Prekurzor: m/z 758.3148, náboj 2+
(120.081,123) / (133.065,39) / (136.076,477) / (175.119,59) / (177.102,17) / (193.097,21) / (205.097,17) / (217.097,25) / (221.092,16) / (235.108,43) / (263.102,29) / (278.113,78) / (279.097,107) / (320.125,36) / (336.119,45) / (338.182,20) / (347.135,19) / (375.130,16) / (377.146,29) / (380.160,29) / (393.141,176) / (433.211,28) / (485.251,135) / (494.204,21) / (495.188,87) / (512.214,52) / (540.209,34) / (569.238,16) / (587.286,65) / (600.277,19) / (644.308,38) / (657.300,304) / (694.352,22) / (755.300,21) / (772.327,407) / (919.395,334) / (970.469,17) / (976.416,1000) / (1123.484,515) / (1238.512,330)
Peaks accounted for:
immonium F: 120.081
immonium Y: 136.076
y1: 175.119
internal-FG-CO: 177.102
internal-GY-CO: 193.097
internal-FG: 205.097
internal-GY: 221.092
internal-DF-CO: 235.108
internal-DF: 263.102
b3: 278.113
internal-YD: 279.097
internal-DFG: 320.125
internal-GYD: 336.119
y2: 338.182
b4-H2O: 375.130
internal-GFDG: 377.146
b4: 393.141
y3: 485.251
a5: 512.214
b5: 540.209
y4: 600.277
y5: 657.300
y6-NH3: 755.300
y6: 772.327
y7: 919.395
y8: 976.416
y9: 1123.484
y10: 1238.512
What it could be: {"GGYDFGFDGDFYR": 0.99}
Molecular formula: C71H86N16O22
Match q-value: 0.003
Protein match: Collagen type I alpha 2 chain (COL1A2, A0A8C6E6G6)
Position in protein: 1104-1116
Neutral mass: 1514.615 Da
Cleavage: one end was not made by the enzyme
Residues the ladder does not order: G1-Y3

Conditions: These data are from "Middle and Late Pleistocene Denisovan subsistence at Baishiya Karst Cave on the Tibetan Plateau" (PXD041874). Sample conditions: material: bone; setting: modern reference specimen. The peptides result from digestion with trypsin. The measurements were made on Orbitrap Exploris 480.